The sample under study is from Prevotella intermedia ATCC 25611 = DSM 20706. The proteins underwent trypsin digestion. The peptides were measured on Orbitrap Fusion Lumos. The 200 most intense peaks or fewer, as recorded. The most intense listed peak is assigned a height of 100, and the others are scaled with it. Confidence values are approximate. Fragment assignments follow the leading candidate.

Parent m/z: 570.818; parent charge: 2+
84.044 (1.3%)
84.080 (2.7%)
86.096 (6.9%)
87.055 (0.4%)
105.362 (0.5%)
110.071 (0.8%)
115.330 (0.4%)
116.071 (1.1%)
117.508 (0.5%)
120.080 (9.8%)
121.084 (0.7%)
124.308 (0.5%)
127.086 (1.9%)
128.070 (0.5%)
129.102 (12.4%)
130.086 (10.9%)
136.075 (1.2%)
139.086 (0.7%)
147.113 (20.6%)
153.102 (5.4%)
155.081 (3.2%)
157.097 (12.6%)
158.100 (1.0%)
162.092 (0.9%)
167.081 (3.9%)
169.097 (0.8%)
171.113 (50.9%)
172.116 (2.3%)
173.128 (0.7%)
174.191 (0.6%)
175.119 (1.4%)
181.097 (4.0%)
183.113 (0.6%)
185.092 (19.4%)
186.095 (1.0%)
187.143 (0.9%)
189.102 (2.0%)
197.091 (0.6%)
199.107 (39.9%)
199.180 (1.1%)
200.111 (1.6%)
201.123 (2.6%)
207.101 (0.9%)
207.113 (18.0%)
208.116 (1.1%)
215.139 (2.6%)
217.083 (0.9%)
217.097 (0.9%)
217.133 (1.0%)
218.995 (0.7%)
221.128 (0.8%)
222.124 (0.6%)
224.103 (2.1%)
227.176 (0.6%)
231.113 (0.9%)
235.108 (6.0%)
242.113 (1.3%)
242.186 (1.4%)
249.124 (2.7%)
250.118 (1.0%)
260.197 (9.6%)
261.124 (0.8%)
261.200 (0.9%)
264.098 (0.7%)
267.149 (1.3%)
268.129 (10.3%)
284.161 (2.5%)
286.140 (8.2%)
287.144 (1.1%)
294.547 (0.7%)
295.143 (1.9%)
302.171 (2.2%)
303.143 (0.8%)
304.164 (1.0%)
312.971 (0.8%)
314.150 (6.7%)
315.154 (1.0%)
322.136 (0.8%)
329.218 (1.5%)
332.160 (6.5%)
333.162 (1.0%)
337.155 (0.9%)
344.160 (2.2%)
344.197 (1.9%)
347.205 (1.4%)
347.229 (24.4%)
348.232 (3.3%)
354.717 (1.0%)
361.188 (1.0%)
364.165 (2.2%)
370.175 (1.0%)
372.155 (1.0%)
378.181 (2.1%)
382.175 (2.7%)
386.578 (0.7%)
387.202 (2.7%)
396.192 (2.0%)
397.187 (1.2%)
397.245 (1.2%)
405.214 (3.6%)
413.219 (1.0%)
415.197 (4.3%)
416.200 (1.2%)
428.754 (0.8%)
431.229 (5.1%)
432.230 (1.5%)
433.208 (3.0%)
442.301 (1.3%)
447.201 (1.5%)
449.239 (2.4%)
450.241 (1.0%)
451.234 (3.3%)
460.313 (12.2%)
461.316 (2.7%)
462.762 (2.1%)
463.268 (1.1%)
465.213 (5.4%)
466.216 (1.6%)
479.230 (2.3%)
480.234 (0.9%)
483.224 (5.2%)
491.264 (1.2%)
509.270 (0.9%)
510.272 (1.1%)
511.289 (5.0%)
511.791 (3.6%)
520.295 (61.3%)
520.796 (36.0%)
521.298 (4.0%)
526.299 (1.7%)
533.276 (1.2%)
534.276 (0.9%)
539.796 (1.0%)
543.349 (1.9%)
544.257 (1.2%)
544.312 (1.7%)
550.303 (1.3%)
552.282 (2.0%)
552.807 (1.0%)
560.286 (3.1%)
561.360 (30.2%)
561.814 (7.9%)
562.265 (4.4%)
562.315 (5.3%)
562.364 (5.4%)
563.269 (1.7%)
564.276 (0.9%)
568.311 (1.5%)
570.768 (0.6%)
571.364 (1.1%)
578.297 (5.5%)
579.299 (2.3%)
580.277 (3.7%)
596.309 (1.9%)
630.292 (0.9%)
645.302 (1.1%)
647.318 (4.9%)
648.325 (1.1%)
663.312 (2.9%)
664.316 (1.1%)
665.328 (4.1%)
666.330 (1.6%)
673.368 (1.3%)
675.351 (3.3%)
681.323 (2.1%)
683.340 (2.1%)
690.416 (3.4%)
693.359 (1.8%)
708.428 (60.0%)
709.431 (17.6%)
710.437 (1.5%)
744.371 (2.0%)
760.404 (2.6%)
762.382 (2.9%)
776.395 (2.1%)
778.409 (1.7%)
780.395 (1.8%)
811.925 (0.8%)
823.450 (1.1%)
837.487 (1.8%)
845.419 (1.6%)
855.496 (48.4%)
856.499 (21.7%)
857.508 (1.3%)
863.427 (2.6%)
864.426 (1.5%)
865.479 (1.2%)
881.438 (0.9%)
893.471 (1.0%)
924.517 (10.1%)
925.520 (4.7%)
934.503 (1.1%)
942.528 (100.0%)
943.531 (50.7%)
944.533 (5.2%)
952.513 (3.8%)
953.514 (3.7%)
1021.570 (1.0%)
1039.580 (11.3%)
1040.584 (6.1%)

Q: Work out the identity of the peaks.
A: {"147.113": "y1", "260.197": "y2", "347.229": "y3", "460.313": "y4", "561.360": "y5", "708.428": "y6", "354.717": "y6++", "855.496": "y7", "942.528": "y8", "1039.580": "y9", "520.295": "y9++", "199.107": "b2", "286.140": "b3", "433.208": "b4", "580.277": "b5", "681.323": "b6", "881.438": "b8", "129.102": "y1-H2O", "130.086": "y1-NH3", "242.186": "y2-H2O", "329.218": "y3-H2O", "442.301": "y4-H2O", "543.349": "y5-H2O", "690.416": "y6-H2O", "837.487": "y7-H2O", "924.517": "y8-H2O", "462.762": "y8-H2O++", "1021.570": "y9-H2O", "511.289": "y9-H2O++", "181.097": "b2-H2O", "268.129": "b3-H2O", "415.197": "b4-H2O", "562.265": "b5-H2O", "663.312": "b6-H2O", "776.395": "b7-H2O", "863.427": "b8-H2O", "171.113": "a2", "405.214": "a4", "552.282": "a5", "561.814": "prec-H2O++", "157.097": "internal-PS-CO", "167.081": "internal-PS-H2O", "173.128": "internal-LS-CO", "183.113": "internal-LS-H2O", "185.092": "internal-PS", "187.143": "internal-TL-CO", "201.123": "internal-LS", "207.113": "internal-SF-CO", "215.139": "internal-TL", "217.097": "internal-SF-H2O", "221.128": "internal-FT-CO", "231.113": "internal-FT-H2O", "235.108": "internal-SF", "249.124": "internal-FT", "267.149": "internal-FF-CO", "284.161": "internal-TLS-H2O", "295.143": "internal-FF", "302.171": "internal-TLS", "314.150": "internal-PSF-H2O", "332.160": "internal-PSF", "364.165": "internal-SFF-H2O", "378.181": "internal-FFT-H2O", "382.175": "internal-SFF", "396.192": "internal-FFT", "449.239": "internal-FTLS", "479.230": "internal-PSFF", "483.224": "internal-SFFT", "693.359": "internal-PSFFTL", "84.080": "Imm-K-NH3", "86.096": "Imm-L/I", "120.080": "Imm-F", "121.084": "Imm-F iso1", "158.100": "internal-PS-CO iso1", "172.116": "a2 iso1", "186.095": "internal-PS iso1", "200.111": "b2 iso1", "208.116": "internal-SF-CO iso1", "261.200": "y2 iso1", "287.144": "b3 iso1", "315.154": "internal-PSF-H2O iso1", "333.162": "internal-PSF iso1", "348.232": "y3 iso1", "416.200": "b4-H2O iso1", "450.241": "internal-FTLS iso1", "461.316": "y4 iso1", "463.268": "y8-H2O++ iso1", "480.234": "internal-PSFF iso1", "511.791": "y9-H2O++ iso1", "520.796": "y9++ iso1", "521.298": "y9++ iso2", "562.315": "prec-H2O++ iso1", "563.269": "b5-H2O iso1", "564.276": "b5-H2O iso2", "664.316": "b6-H2O iso1", "709.431": "y6 iso1", "710.437": "y6 iso2", "856.499": "y7 iso1", "857.508": "y7 iso2", "864.426": "b8-H2O iso1", "925.520": "y8-H2O iso1", "943.531": "y8 iso1", "944.533": "y8 iso2", "1040.584": "y9 iso1"}

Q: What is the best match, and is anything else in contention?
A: TPSFFTLSLK
Assignment confidence: 99%
Other contenders: n/a